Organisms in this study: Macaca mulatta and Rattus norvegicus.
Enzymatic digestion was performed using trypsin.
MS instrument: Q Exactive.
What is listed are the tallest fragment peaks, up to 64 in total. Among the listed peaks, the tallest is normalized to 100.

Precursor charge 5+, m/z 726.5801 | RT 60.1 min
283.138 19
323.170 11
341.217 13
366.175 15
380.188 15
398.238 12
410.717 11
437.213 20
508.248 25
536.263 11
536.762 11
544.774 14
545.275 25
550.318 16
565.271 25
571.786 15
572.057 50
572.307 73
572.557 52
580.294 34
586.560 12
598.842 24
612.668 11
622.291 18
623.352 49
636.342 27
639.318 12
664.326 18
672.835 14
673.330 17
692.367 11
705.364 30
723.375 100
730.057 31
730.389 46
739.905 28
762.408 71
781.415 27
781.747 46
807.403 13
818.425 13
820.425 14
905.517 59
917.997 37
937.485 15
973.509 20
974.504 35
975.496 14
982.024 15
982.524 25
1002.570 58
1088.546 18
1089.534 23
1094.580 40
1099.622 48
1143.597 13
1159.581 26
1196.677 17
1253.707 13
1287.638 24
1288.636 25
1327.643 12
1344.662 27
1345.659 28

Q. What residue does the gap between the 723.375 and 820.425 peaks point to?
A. The distance between the peaks is 97.050, which fits the residue mass of proline (P), 97.053.

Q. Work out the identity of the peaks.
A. 341.22 y3+ +PPK; 398.24 y4+ +G; 623.35 y6+ +PQ; 905.52 y9+ +PGK; 1002.57 y10+ +P; 1099.62 y11+ +P; 550.32 y11++; 1196.68 y12+ +P; 598.84 y12++; 1253.71 y13+ +G; 739.91 y15++ +PQ; 918.00 y19++; 982.02 y20++ +Q; 1094.58 y22++ +PQ; 730.06 y22+++; 762.41 y23+++ +P; 781.42 y24+++ +G; 636.34 b6+; 723.38 b7+ +S; 820.43 b8+ +P; 410.72 b8++; 974.50 b10+ +PG; 1088.55 b11+ +N; 544.77 b11++; 1159.58 b12+ +A; 580.29 b12++; 1287.64 b13+ +Q; 1344.66 b14+ +G; 672.84 b14++; 973.51 y20-NH3++; 705.36 b7-H2O+; 536.26 b11-NH3++; 571.79 b12-NH3++; 1327.64 b14-NH3+; 664.33 b14-NH3++; 283.14 int PQG; 323.17 int PPQ; 366.18 int PPGN; 380.19 int PQGP; 437.21 int PPGNA; 508.25 int PQGPQ; 565.27 int PPGNAQ; 536.76 b11-NH3++ 13C; 730.39 y22+++ 13C; 781.75 y24+++ 13C; 982.52 y20++ 13C; 1288.64 b13+ 13C; 1345.66 b14+ 13C

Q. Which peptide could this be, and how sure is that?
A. KPQGPQSPPGNAQGPPQQGGNKPQGPPPPGKPQGPPK
Conf.: 99%
Other possibilities: n/a

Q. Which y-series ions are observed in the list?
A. y3, y4, y6, y9, y10, y11, y12, y13, y15, y19, y20, y22, y23 and y24.

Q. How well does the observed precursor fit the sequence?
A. By calculation the m/z is 726.5804, which means an error of -0.5 ppm.

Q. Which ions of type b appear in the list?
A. b6, b7, b8, b10, b11, b12, b13 and b14.

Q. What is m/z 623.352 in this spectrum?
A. m/z 623.352 is due to y6+, that is, the last 6 residues (PQGPPK), charge 1+.